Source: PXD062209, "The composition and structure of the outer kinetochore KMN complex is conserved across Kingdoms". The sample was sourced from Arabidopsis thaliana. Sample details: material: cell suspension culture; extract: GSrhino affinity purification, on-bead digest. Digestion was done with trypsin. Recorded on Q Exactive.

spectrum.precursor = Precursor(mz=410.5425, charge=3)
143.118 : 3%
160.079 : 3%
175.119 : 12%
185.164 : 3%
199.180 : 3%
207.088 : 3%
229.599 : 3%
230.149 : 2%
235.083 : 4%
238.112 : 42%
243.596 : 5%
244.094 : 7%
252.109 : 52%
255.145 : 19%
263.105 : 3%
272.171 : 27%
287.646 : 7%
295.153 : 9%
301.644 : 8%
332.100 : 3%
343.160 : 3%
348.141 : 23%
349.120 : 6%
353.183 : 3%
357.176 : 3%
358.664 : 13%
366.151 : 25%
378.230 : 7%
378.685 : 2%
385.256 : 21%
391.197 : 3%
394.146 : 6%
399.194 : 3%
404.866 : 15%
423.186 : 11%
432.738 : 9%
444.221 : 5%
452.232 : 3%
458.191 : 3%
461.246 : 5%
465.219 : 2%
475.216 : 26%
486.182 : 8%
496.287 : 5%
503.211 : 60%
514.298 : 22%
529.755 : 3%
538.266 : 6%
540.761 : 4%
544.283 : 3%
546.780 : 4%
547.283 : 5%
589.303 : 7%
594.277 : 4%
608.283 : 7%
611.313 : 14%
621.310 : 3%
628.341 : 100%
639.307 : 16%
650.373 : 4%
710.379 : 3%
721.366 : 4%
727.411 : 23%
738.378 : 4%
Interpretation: HNNHVNEIPR
Chance of being right: 99%
Mods: none
Elemental formula: C51H80N20O16
Precursor mass error: -0.4 ppm
Bond coverage: 9 of 9
Fragment assignments:
y1 175.12
b2-NH3 235.08
b4-NH3++ 243.60
internal-NE 244.09
b2 252.11
y2-NH3 255.15
y2 272.17
b5++ 301.64
internal-VNE 343.16
b3-H2O 348.14
internal-NEI 357.18
b6++ 358.66
b3 366.15
y3 385.26
p-NH3+++ 404.87
b7++ 423.19
y7++ 432.74
internal-NNHV 465.22
a4 475.22
b4-NH3 486.18
y4-H2O 496.29
b4 503.21
y4 514.30
y9-NH3++ 538.27
y9++ 546.78
y9++ iso1 547.28
y5-NH3 611.31
y5 628.34
y6-NH3 710.38
y6 727.41